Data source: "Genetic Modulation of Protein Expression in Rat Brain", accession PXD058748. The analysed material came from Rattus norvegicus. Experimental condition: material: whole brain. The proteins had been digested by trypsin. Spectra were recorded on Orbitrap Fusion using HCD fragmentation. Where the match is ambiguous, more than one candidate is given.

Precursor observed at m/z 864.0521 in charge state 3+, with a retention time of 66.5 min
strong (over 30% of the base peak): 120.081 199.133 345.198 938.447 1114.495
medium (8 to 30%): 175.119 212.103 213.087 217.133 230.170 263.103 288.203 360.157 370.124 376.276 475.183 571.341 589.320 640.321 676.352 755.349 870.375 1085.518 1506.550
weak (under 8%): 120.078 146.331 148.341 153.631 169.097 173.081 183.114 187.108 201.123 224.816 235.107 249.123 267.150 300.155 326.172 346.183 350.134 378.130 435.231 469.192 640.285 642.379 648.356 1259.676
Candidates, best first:
#1 [TMT6plex]-DPFSFDFFEDPFDDFFGNR | 99%
Mods: a TMT 6/10/11-plex tag on the N-terminus; Intensity explained: 64%; Backbone bonds with an ion: 11 of 18; Residues whose order the peaks leave open: P2-F3, F5-D6, F8-D10, P11-F12, G17-N18
Explained peaks: [(120.08, "Imm-F"), (175.12, "y1"), (213.09, "int DP"), (230.17, "cleaved tag"), (235.11, "int FS"), (263.10, "int FD"), (345.20, "b1"), (346.18, "y3"), (350.13, "int SFD"), (360.16, "int DPF"), (378.13, "int FDD"), (475.18, "int DPFD"), (589.32, "b3"), (640.32, "y5"), (648.36, "a4"), (676.35, "b4"), (755.35, "y6"), (870.38, "y7"), (938.45, "b6"), (1085.52, "b7"), (1114.50, "y9")]